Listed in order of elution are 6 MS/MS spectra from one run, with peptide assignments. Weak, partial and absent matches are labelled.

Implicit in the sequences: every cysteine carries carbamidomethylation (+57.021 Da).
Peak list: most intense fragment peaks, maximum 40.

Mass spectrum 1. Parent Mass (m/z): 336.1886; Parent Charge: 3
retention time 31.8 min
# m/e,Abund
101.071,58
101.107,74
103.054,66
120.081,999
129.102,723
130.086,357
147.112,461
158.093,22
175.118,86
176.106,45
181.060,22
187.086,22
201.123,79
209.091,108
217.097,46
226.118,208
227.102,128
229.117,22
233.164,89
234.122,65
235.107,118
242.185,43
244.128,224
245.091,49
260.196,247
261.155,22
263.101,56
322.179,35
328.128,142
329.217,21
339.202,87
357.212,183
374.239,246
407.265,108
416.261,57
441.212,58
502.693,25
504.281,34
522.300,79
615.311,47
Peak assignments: y1 +K at 147.112 | y2 +L at 260.196 | y3 +F at 407.265 | b2 +DK at 244.128 | b3 +I at 357.212 | y1-H2O at 129.102 | y1-NH3 at 130.086 | y2-H2O at 242.185 | y4-H2O at 504.281 | b2-H2O at 226.118 | b2-NH3 at 227.102 | b3-H2O at 339.202 | a3 at 329.217 | DF-CO internal at 235.107 | DF internal at 263.101 | imm Q at 101.071 | imm K at 101.107 | imm F at 120.081
Leading candidate: DKIQDFLK [99%]
Mods: none; Monoisotopic mass: 1005.5495 Da; Protein's organism: Homo sapiens; Order not shown by the fragments: D1-K2, Q4-D5

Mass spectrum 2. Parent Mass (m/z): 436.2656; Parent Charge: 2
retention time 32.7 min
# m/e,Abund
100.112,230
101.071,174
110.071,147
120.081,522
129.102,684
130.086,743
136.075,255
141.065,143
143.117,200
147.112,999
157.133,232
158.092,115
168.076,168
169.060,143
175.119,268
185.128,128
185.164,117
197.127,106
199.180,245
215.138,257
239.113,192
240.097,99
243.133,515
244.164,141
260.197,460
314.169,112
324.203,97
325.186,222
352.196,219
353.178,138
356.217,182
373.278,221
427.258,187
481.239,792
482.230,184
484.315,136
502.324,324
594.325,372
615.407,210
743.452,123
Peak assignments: y1 +K at 147.112 | y2 +I at 260.197 | y3 +L at 373.278 | y4 +E at 502.324 | y5 +L at 615.407 | y1-H2O at 129.102 | y1-NH3 at 130.086 | y4-H2O at 484.315 | b2-H2O at 168.076 | b2-NH3 at 169.060 | b3-H2O at 239.113 | b3-NH3 at 240.097 | b4-H2O at 352.196 | b4-NH3 at 353.178 | b5-H2O at 481.239 | b6-H2O at 594.325 | a1 at 101.071 | a2 at 158.092 | precursor-H2O++ at 427.258 | AL-CO internal at 157.133 | AL internal at 185.128 | LE-CO internal at 215.138 | LE internal at 243.133 | ALE internal at 314.169 | LEL internal at 356.217
Leading candidate: QGALELIK [99%]
Mods: none; Monoisotopic mass: 870.5175 Da; Protein's organism: Homo sapiens; Order not shown by the fragments: Q1-A3

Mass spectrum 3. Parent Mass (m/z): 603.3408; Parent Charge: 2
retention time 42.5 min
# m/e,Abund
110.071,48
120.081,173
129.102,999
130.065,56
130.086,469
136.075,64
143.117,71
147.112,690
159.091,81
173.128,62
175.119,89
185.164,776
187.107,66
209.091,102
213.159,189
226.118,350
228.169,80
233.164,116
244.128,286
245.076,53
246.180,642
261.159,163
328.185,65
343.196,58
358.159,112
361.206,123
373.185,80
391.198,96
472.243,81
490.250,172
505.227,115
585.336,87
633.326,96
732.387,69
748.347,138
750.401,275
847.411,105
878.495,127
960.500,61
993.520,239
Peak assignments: y1 +K at 147.112 | y2 +V at 246.180 | y3 +D at 361.206 | y4 +E at 490.250 | y6 +FL at 750.401 | y7 +K at 878.495 | y8 +D at 993.520 | b2 +LV at 213.159 | b3 +D at 328.185 | b8 at 960.500 | y1-H2O at 129.102 | y1-NH3 at 130.086 | y2-H2O at 228.169 | y3-H2O at 343.196 | y4-H2O at 472.243 | y6-H2O at 732.387 | b5-H2O at 585.336 | a2 at 185.164 | FL-CO internal at 233.164 | DK internal at 244.128 | ED internal at 245.076 | FL internal at 261.159 | LED internal at 358.159 | DKF internal at 391.198 | FLED internal at 505.227 | imm F at 120.081
Leading candidate: LVDKFLEDVK [99%]
Mods: none; Monoisotopic mass: 1204.6703 Da; Protein's organism: Homo sapiens; Order not shown by the fragments: L1-V2, F5-L6

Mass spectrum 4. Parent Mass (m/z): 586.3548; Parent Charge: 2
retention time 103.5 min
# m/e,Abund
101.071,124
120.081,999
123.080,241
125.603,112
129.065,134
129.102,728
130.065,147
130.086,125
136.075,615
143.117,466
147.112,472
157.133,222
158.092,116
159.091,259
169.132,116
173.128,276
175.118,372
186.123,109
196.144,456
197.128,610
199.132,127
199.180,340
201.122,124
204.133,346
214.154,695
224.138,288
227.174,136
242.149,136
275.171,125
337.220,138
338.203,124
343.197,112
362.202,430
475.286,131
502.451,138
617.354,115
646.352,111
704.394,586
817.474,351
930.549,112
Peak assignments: y1 +K at 147.112 | y2 +G at 204.133 | y3 +A at 275.171 | y4 +S at 362.202 | y5 +L at 475.286 | y7 +AA at 617.354 | y8 +S at 704.394 | y9 +L at 817.474 | b2 +QL at 242.149 | y1-H2O at 129.102 | y1-NH3 at 130.086 | y2-H2O at 186.123 | b2-H2O at 224.138 | b3-H2O at 337.220 | b3-NH3 at 338.203 | a1 at 101.071 | a2 at 214.154 | LSAA internal at 343.197
Leading candidate: QLLLSAALSAGK [99%]
Mods: none; Monoisotopic mass: 1170.6972 Da; Protein's organism: Homo sapiens; Order not shown by the fragments: Q1-L2

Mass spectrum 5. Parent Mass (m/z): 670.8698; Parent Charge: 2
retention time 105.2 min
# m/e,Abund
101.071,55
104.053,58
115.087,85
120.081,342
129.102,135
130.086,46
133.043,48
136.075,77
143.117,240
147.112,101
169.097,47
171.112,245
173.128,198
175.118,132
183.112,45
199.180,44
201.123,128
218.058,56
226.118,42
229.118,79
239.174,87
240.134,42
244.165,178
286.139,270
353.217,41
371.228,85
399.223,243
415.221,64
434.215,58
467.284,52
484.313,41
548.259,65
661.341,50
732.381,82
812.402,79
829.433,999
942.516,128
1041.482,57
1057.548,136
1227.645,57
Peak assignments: y1 +R at 175.118 | y3 +MQ at 434.215 | y4 +N at 548.259 | y5 +L at 661.341 | y6 +A at 732.381 | y7 +P at 829.433 | y7++ at 415.221 | y8 +L at 942.516 | y9 +D at 1057.548 | y11 +GL at 1227.645 | b2 +IG at 171.112 | b4 +LD at 399.223 | y7-NH3 at 812.402 | a2 at 143.117 | a4 at 371.228 | PA internal at 169.097 | LD-CO internal at 201.123 | LD internal at 229.118 | GLD internal at 286.139 | imm Q at 101.071 | imm M at 104.053
Leading candidate: IGLDLPALNMQR [99%]
Mods: none; Monoisotopic mass: 1339.7282 Da; Protein's organism: Homo sapiens; Order not shown by the fragments: M10-Q11

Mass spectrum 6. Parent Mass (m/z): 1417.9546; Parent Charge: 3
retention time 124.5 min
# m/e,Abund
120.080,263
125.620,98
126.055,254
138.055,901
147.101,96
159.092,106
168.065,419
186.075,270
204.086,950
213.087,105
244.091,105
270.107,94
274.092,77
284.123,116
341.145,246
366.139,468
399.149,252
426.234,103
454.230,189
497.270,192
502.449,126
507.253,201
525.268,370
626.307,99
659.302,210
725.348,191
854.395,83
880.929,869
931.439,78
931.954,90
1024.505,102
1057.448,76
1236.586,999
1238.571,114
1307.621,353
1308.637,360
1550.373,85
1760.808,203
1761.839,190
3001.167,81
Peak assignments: no assignments
Leading candidate: no confident match

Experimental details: Organisms in this study: Mycobacterium tuberculosis and Homo sapiens. Recorded for this sample: extract: FASP tryptic digest. The peptides come from proteins digested with trypsin. Note that the data were acquired on Q Exactive with HCD fragmentation.